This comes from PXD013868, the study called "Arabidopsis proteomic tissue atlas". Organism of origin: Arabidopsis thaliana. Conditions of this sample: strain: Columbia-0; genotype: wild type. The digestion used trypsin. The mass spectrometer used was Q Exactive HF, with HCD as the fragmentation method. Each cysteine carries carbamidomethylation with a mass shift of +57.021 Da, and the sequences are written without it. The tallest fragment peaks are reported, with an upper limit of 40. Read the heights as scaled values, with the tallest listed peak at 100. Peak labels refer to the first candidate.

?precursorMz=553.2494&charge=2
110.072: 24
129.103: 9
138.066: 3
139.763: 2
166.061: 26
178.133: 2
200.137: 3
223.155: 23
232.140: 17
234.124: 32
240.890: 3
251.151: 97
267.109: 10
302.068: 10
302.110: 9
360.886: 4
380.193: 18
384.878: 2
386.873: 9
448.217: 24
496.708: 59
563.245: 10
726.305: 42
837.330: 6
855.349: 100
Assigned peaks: 232.140: y2 +GR; 448.217: y4 +SE; 563.245: y5 +D; 726.305: y6 +Y; 855.349: y7 +E; 496.708: y8²⁺ +H; 251.151: b2 +LH; 380.193: b3 +E; 837.330: y7-H2O; 223.155: a2; 267.109: int. HE; 110.072: imm H
Candidates, best first:
- LHEYDSEGR | near certain
PTMs: none
Chemical formula: C46H68N14O18
Monoisotopic mass: 1104.4836 Da
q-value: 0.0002
Measured neutral mass: 1104.484 Da
Stretches of unproven order: S6-E7, G8-R9